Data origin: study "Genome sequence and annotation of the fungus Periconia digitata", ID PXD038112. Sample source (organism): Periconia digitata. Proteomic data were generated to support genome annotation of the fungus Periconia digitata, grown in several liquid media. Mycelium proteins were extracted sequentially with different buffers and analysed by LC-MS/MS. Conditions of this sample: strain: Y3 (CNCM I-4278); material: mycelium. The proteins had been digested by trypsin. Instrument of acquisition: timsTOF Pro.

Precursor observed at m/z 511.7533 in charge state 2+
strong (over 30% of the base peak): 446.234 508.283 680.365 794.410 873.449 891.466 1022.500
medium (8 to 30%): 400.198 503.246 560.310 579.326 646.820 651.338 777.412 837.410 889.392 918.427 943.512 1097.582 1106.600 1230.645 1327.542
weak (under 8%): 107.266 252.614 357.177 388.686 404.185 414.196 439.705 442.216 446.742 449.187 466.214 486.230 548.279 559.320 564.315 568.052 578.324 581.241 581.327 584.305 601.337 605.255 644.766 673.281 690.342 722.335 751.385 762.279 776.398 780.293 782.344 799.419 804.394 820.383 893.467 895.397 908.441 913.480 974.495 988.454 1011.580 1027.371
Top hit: MPNTASFVR
Probability correct: 99%
Could also be: nothing close
Mods: none; Elemental formula: C44H71N13O13S; Calculated monoisotopic mass: 1021.5015 Da; Error: -9.2 ppm; Cleavages seen: 5 of 8; Protein match: Pyrroline-5-carboxylate reductase (PDIGIT_LOCUS10743, A0A9W4UKG8); Position in protein: 139-147; Precursor neutral mass: 1021.492 Da; Cleavage: one end was not made by the enzyme; Order not shown by the fragments: S6-R9
Peak labels:
  446.234 y8(2+)
  503.246 parent-17(2+)
  508.283 y4
  579.326 y5
  680.365 y6
  776.398 y7-18
  794.410 y7
  873.449 y8-18
  891.466 y8
  1022.500 parent